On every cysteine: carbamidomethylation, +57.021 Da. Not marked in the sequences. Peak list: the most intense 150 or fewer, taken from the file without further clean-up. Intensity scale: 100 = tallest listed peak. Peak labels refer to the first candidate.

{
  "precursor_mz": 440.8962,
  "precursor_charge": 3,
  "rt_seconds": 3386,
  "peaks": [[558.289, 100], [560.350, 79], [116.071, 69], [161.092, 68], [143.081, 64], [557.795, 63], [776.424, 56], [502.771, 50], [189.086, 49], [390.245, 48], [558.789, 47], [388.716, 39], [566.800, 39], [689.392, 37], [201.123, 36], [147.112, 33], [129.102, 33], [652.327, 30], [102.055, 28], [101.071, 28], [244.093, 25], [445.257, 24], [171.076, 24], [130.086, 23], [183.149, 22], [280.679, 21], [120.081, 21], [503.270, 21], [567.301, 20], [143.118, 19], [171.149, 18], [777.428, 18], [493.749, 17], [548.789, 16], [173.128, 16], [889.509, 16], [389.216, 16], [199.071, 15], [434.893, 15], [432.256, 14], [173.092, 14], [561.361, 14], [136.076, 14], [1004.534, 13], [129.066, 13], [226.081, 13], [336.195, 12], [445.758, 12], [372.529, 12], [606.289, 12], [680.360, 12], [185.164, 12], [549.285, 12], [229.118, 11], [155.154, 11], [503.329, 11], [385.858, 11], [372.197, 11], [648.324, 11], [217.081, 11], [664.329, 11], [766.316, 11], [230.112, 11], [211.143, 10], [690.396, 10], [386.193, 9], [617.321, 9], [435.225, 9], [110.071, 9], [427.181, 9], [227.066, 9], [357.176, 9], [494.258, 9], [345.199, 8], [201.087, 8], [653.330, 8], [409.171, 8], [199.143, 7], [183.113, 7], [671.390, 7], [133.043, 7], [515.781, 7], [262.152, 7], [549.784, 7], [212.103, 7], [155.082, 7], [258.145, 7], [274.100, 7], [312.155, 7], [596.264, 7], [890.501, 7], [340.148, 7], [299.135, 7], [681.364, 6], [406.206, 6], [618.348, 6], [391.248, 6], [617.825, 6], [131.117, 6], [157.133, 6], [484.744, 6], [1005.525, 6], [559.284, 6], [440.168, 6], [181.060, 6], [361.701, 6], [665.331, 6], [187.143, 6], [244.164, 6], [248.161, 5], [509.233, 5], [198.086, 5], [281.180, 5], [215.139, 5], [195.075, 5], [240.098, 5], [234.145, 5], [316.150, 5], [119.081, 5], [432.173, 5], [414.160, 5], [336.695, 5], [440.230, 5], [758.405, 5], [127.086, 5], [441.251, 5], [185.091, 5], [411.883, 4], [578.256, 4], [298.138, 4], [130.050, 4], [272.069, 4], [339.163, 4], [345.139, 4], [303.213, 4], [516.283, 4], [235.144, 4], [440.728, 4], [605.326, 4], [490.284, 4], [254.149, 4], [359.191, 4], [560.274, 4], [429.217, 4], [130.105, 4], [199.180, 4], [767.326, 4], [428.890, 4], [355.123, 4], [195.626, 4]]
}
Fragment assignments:
y1 +K 147.112
y2 +R 303.213
y3 +S 390.245
y3++ 195.626
y4 +I 503.329
y5 +G 560.350
y5++ 280.679
y6 +E 689.392
y6++ 345.199
y7 +S 776.424
y7++ 388.716
y8 +L 889.509
y8++ 445.257
y9 +D 1004.534
y9++ 502.771
y10++ +Q 566.800
y11++ +T 617.321
y11+++ 411.883
b2 +ST 189.086
b4 +QD 432.173
y1-H2O 129.102
y1-NH3 130.086
y6-H2O++ 336.195
y9-NH3++ 494.258
y10-H2O++ 557.795
y10-NH3++ 558.289
b2-H2O 171.076
b3-H2O 299.135
b4-H2O 414.160
a2 161.092
prec-H2O+++ 434.893
internal LS-CO 173.128
internal LS-H2O 183.113
internal SE-H2O 199.071
internal LS 201.123
internal TQ-H2O 212.103
internal SE 217.081
internal DL 229.118
internal TQ 230.112
internal QD 244.093
internal GIS 258.145
internal SEG 274.100
internal DLS-H2O 298.138
internal DLS 316.150
internal TQD 345.139
internal QDL 357.176
Q immonium 101.071
E immonium 102.055
y1-H2O M+1 130.105
y5++ M+1 281.180
y6-H2O++ M+1 336.695
y7++ M+1 389.216
y3 M+1 391.248
prec-H2O+++ M+1 435.225
y8++ M+1 445.758
y9++ M+1 503.270
y10-NH3++ M+1 558.789
y10++ M+1 567.301
y11++ M+1 617.825
y6 M+1 690.396
y7 M+1 777.428
Candidate peptides:
* STQDLSEGISRK (firm, 99%)
PTMs: none
Elemental formula: C53H93N17O22
Theoretical neutral mass: 1319.6681 Da
Intensity explained: 61%
Bond coverage: 11 of 11
From protein: A-kinase anchor protein 5 (AKAP5, P24588)
Protein positions: 178-189
Residues whose order the peaks leave open: none

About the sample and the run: Organism: Homo sapiens. Recorded for this sample: material: colorectal tissue, microdissected cells (FFPE); clinical group: normal mucosa. The digest was prepared with trypsin. The technique used to fragment the peptides was HCD.